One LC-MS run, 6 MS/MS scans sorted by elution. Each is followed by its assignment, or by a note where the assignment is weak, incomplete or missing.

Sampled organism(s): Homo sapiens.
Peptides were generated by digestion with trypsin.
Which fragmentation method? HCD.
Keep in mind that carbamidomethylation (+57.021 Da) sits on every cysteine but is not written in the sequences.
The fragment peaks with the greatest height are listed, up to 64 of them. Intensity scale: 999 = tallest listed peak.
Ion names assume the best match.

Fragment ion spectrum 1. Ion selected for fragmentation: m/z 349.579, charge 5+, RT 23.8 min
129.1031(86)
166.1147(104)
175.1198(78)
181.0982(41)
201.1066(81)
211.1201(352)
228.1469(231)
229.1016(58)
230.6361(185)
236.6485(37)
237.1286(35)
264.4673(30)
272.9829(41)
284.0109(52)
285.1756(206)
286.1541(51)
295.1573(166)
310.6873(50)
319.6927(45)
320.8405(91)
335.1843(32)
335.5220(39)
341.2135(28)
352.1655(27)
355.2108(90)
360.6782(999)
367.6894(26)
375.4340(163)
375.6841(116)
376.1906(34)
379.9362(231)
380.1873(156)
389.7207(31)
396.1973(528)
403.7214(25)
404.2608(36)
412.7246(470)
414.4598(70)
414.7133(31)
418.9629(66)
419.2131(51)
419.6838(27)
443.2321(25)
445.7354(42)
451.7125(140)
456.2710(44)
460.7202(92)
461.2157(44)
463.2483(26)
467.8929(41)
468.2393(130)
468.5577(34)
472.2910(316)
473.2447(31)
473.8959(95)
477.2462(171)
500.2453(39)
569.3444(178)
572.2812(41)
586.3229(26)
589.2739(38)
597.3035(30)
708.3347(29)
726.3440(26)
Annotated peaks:
mz,ion
360.6782,y5++
396.1973,y6++
412.7246,b9++
211.1201,b2-NH3
228.1469,b2
230.6361,y3++
477.2462,b10++
295.1573,y4++
451.7125,y7-H2O++
468.2393,b10-H2O++
166.1147,y2++
473.8959,y13+++
460.7202,y7++
355.2108,b8++
175.1198,y1
286.1541,y4-H2O++
310.6873,b7-H2O++
319.6927,b7++
572.2812,y4-NH3
589.2739,y10++
264.4673,y6+++
352.1655,y5-NH3++
403.7214,b9-H2O++
Proposed peptide: ARPGGKAADEAMEERR [99%]
Chemical formula: C69H118N26O25S
Matched intensity: 60%
Taxon: Homo sapiens

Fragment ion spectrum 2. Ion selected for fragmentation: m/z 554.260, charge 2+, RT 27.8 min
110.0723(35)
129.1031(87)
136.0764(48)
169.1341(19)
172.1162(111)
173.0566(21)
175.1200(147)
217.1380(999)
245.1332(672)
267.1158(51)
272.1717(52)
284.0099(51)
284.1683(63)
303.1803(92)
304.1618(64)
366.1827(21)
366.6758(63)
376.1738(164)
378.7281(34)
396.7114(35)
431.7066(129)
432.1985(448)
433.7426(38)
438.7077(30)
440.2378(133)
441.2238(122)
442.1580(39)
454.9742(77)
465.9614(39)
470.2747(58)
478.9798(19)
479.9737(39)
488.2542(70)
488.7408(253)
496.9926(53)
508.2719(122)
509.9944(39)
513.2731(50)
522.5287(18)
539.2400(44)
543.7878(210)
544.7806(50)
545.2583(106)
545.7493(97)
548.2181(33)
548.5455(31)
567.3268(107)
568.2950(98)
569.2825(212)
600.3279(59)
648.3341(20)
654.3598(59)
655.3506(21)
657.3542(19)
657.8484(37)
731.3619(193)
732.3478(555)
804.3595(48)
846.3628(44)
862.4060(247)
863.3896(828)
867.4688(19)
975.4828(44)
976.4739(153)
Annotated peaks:
mz,ion
217.1380,a2
863.3896,y6
245.1332,b2
732.3478,y5
432.1985,y6++
488.7408,y7++
569.2825,y4
376.1738,b3
976.4739,y7
175.1200,y1
441.2238,y3
545.2583,precursor-H2O++
545.7493,precursor-NH3++
304.1618,y2
366.6758,y5++
804.3595,b6
136.0764,Y immonium
539.2400,b4
846.3628,y6-NH3
110.0723,H immonium
Proposed peptide: MLMYQHQ(+0.98)R [80%]; alternatively MLMYQ(+0.98)HQR [15%]
Taxon: Homo sapiens

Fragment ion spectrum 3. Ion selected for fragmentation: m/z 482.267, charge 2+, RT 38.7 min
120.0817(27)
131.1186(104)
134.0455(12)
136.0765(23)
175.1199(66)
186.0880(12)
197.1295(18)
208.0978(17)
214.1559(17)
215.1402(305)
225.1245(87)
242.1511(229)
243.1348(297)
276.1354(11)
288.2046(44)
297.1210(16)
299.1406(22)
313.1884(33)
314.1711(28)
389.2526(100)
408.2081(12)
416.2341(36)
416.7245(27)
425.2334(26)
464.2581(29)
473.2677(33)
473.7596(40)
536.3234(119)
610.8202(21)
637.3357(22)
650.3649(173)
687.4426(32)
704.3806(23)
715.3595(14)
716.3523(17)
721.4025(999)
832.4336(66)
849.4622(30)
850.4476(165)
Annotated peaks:
mz,ion
721.4025,y6
215.1402,a2
243.1348,b2
650.3649,y5
850.4476,y7
536.3234,y4
389.2526,y3
225.1245,b2-H2O
175.1199,y1
832.4336,y7-H2O
288.2046,y2
473.7596,precursor-NH3++
473.2677,precursor-H2O++
314.1711,b3
416.7245,y7-H2O++
120.0817,F immonium
704.3806,y6-NH3
186.0880,internal-AN
Proposed peptide: LQ(+0.98)ANFTIR [75%]; alternatively LQANFTIR selected as M+1 [20%]
Taxon: Homo sapiens

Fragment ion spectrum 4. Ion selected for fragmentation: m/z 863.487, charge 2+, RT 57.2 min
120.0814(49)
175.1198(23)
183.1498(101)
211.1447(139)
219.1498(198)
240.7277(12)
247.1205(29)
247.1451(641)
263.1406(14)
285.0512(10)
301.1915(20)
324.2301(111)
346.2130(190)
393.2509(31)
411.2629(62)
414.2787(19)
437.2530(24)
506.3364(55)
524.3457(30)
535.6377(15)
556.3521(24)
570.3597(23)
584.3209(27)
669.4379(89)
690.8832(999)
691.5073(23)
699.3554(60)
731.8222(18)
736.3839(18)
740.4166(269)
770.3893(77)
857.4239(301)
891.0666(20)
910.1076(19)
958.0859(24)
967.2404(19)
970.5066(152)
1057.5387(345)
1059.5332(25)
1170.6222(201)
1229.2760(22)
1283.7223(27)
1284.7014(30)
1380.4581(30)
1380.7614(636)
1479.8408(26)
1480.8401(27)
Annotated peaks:
mz,ion
690.8832,y12++
247.1451,b2
1380.7614,y12
1057.5387,y9
857.4239,y7
740.4166,y13++
1170.6222,y10
219.1498,a2
346.2130,b3
970.5066,y8
211.1447,internal-PL
324.2301,internal-PLL
183.1498,internal-PL-CO
669.4379,b6
770.3893,y6
411.2629,internal-PLLS
699.3554,y5
120.0814,F immonium
524.3457,internal-PLLSI
584.3209,y4
1480.8401,y13 isotope
1479.8408,y13
556.3521,b5
437.2530,y3
175.1198,y1
263.1406,internal-YV
Proposed peptide: FVVPLLSISADFYVR [99%]
Chemical formula: C84H128N18O21
Matched intensity: 91%
Taxon: Homo sapiens

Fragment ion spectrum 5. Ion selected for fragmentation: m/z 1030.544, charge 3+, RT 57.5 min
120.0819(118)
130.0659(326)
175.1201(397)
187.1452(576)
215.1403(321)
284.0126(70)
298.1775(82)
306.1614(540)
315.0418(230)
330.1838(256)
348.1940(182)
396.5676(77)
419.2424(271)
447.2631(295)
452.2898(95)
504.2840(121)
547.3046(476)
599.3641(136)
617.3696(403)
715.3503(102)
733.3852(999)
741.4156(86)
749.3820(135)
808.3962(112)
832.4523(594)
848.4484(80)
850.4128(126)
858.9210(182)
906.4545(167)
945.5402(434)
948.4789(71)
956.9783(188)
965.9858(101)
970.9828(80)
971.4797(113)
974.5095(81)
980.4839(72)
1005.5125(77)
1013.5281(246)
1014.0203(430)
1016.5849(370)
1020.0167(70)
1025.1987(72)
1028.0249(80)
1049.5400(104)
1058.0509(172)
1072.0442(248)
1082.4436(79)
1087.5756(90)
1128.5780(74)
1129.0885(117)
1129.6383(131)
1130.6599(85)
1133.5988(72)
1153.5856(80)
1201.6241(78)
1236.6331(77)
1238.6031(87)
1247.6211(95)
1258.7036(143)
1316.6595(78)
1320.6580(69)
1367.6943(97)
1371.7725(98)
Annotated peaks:
mz,ion
733.3852,y5
832.4523,y6
306.1614,y2
547.3046,y4
945.5402,y7
175.1201,y1
1016.5849,y8
419.2424,y3
120.0819,F immonium
1087.5756,y19++
Proposed peptide: (+43.01)-FSLVGIAGQDLNEGNSTLTLALVWQLMR [90%]
Chemical formula: C137H221N37O42S
Matched intensity: 35%
Taxon: Homo sapiens

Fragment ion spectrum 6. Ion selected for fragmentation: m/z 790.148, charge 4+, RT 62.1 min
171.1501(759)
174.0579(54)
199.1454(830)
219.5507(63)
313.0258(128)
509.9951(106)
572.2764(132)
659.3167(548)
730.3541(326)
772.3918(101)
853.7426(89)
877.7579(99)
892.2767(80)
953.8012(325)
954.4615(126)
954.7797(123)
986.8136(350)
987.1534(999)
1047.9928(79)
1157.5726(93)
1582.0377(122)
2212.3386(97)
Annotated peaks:
mz,ion
987.1534,y26+++ isotope
199.1454,b2
171.1501,a2
659.3167,y6
986.8136,y26+++
730.3541,y7
953.8012,y25+++
572.2764,y5
772.3918,y14++
877.7579,y23+++
1157.5726,b20++
Proposed peptide: VVVDLSEQEEEKVELKESENLASGDQPR selected as M+1 [90%]
Chemical formula: C132H218N36O53
Matched intensity: 81%
Taxon: Homo sapiens